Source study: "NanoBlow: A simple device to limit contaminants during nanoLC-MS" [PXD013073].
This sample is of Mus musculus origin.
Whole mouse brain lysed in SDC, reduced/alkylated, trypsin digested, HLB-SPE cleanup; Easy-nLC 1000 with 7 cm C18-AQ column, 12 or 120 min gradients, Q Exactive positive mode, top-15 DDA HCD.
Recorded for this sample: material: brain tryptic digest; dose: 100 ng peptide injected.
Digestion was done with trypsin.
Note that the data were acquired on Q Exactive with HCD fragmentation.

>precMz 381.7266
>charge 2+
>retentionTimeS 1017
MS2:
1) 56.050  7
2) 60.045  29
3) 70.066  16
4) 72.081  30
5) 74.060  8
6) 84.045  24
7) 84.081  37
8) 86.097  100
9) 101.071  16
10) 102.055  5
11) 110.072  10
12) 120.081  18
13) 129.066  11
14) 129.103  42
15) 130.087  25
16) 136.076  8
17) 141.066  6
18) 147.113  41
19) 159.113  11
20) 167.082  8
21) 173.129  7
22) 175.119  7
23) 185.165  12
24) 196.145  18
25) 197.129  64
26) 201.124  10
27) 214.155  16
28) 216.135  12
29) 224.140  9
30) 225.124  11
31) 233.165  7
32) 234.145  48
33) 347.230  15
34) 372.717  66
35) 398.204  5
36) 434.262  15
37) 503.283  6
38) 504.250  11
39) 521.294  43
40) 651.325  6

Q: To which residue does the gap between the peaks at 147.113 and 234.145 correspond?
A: Gap of 87.032 observed, consistent with residue mass 87.032 for serine (S).

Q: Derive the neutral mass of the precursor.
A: Multiplying (m/z − 1.00728) by 2 gives a neutral mass of 761.439 Da.

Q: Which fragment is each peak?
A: 147.113 = y1 +K, 234.145 = y2 +S, 347.230 = y3 +L, 434.262 = y4 +S, 521.294 = y5 +S, 129.103 = y1-H2O, 130.087 = y1-NH3, 216.135 = y2-H2O, 503.283 = y5-H2O, 224.140 = b2-H2O, 225.124 = b2-NH3, 398.204 = b4-H2O, 101.071 = a1, 214.155 = a2, 372.717 = parent-H2O++, 173.129 = int LS-CO, 201.124 = int LS, 60.045 = Imm-S, 84.045 = Imm-Q-NH3, 84.081 = Imm-K-NH3, 86.097 = Imm-L/I

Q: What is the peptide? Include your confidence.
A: QLSSLSK
Reliability: near certain, 99%

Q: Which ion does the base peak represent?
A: Assignment for m/z 86.097: Imm-L/I, i.e. the immonium ion of leucine or isoleucine.

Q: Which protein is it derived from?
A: Actin-binding protein WASF1 (Wasf1, Q8R5H6), residues 40 to 46; it is shared, with other genes numbering 1.

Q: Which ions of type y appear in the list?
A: y1, y2, y3, y4 and y5.

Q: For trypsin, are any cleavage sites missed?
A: No missed sites.